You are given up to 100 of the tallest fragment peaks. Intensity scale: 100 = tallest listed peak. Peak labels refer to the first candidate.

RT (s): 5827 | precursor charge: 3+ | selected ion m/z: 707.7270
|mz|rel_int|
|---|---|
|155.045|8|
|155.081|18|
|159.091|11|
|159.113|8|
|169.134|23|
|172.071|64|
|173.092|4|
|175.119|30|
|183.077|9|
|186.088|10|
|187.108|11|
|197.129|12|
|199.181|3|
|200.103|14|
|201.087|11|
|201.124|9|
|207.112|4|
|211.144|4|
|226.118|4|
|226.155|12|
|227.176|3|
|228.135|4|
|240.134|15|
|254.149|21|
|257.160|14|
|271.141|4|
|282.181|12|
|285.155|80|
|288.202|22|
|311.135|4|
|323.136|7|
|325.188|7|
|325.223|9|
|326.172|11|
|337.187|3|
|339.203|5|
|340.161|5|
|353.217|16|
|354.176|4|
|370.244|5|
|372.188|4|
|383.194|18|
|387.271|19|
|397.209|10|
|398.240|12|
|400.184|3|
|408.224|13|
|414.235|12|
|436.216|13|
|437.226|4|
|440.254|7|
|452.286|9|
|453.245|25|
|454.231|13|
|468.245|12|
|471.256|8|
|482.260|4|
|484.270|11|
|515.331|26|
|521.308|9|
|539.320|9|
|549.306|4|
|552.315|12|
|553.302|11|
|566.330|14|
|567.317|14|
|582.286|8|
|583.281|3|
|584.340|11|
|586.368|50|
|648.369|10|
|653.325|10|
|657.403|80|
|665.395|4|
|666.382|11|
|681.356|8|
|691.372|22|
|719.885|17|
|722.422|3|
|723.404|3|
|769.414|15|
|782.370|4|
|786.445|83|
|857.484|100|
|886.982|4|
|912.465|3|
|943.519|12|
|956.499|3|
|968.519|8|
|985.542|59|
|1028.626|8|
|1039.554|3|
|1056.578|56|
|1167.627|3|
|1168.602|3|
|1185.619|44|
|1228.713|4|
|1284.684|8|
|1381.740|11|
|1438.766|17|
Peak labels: [(155.045, "b2-NH3"), (155.081, "internal GP"), (159.113, "internal SV-CO"), (169.134, "internal PV-CO"), (172.071, "b2"), (173.092, "internal EA-CO"), (175.119, "y1"), (183.077, "internal EA-H2O"), (187.108, "internal SV"), (197.129, "internal PV"), (199.181, "internal LL-CO"), (200.103, "internal AQ"), (201.087, "internal EA"), (201.124, "internal LS"), (227.176, "internal LL"), (228.135, "internal NL"), (254.149, "internal VGP"), (257.160, "a3"), (271.141, "internal AQA"), (285.155, "b3"), (288.202, "y2"), (326.172, "internal PVE"), (353.217, "internal VVGP"), (370.244, "y3-NH3"), (383.194, "internal GPVE"), (387.271, "y3"), (397.209, "internal PVEA"), (398.240, "b4"), (400.184, "internal EAQA"), (468.245, "b5-NH3"), (484.270, "y9-H2O^2"), (515.331, "y4"), (566.330, "b6-H2O"), (567.317, "b6-NH3"), (584.340, "b6"), (586.368, "y5"), (657.403, "y6"), (665.395, "b7-H2O"), (666.382, "b7-NH3"), (691.372, "y13^2"), (719.885, "y14^2"), (722.422, "b8-H2O"), (723.404, "b8-NH3"), (769.414, "y15^2"), (786.445, "y7"), (857.484, "y8"), (968.519, "y9-NH3"), (985.542, "y9"), (1039.554, "y10-NH3"), (1056.578, "y10"), (1168.602, "y11-NH3"), (1185.619, "y11"), (1284.684, "y12"), (1381.740, "y13"), (1438.766, "y14")]
Top candidate: GNLLSVVGPVEAQAEAAQVLR (very strong)
Modifications: none; Molecular formula: C92H157N27O30; Theoretical neutral mass: 2120.1590 Da; Bonds covered: 18 of 20; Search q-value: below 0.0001; From protein: PhoH-like protein (Pden_3692, A1B8B5); Position in protein: 52-72; Residues the ladder does not order: G1-N2, S5-V6

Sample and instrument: In terms of species, the sample is from Paracoccus denitrificans SD1. Proteolytic enzyme: trypsin. Data were collected with HCD fragmentation on Orbitrap Exploris 480.